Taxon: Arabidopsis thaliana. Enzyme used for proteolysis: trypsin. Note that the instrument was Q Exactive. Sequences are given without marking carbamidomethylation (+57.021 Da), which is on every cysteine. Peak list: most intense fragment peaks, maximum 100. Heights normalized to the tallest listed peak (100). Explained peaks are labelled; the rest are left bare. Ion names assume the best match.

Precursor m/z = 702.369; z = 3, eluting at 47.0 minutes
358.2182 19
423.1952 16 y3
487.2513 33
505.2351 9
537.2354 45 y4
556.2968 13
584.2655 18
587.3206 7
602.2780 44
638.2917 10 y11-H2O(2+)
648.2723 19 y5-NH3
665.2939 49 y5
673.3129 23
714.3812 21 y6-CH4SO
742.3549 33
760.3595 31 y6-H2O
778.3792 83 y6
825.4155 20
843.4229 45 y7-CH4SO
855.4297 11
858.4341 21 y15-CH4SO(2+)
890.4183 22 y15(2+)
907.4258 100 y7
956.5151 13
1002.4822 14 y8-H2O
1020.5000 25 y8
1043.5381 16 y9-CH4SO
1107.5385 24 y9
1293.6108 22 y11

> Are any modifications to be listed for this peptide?
Yes. What should be reported: oxidation on M16.

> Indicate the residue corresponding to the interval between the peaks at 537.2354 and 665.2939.
The residue matching the gap of 128.0585 is glutamine (Q), residue mass 128.0586.

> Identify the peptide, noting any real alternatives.
LLVPFLEDASIELQNM(ox)EK (high)